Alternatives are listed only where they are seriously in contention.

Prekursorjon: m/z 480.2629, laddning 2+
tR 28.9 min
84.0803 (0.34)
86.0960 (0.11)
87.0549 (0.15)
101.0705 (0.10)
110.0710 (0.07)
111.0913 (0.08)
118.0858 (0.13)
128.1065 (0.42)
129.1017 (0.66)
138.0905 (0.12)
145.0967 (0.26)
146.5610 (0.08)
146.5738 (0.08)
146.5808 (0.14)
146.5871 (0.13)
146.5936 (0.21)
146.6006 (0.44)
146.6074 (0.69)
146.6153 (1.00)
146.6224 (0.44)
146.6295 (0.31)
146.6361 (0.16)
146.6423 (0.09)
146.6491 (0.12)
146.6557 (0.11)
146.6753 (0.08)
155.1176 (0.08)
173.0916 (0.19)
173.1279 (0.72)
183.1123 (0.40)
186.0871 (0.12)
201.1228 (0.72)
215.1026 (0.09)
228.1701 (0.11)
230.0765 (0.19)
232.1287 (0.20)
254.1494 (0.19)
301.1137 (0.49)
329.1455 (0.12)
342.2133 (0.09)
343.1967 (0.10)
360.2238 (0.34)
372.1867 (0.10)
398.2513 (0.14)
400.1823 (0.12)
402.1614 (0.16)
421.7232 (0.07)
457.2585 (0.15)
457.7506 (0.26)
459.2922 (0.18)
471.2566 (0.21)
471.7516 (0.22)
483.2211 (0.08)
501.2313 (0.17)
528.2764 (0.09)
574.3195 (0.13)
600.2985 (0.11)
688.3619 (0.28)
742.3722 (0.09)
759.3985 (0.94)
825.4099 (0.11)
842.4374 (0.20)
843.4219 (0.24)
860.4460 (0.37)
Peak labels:
  118.0858 y1+
  232.1287 y2+
  360.2238 y3+
  459.2922 y4+
  574.3195 y5+
  688.3619 y6+
  759.3985 y7+
  860.4460 y8+
  201.1228 b2+
  501.2313 b5+
  600.2985 b6+
  842.4374 b8+
  421.7232 b8++
  215.1026 y2-NH3+
  342.2133 y3-H2O+
  343.1967 y3-NH3+
  742.3722 y7-NH3+
  843.4219 y8-NH3+
  183.1123 b2-H2O+
  254.1494 b3-H2O+
  483.2211 b5-H2O+
  825.4099 b8-NH3+
  173.1279 a2+
  471.2566 precursor-H2O++
  471.7516 precursor-NH3++
  145.0967 internal TA-CO
  173.0916 internal TA
  186.0871 internal AN
  228.1701 internal VK
  230.0765 internal ND
  301.1137 internal AND
  329.1455 internal NDV
  400.1823 internal ANDV
  402.1614 internal TAND
  84.0803 immonium K-NH3
  87.0549 immonium N
Best match: VTANDVKNV (prob. 99%)
Modified residues: none; Mass error: +3.0 ppm; Share of listed intensity explained: 57%; Bond coverage: 8 of 8; Protein: Malate dehydrogenase, cytoplasmic (MDH1, P40925); Location: 173-181; Neutral mass: 958.511 Da

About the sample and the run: The sample was taken from Homo sapiens. Digestion: none; peptides measured without protease treatment. The fragmentation method was HCD, and the measurements were made on Orbitrap Fusion.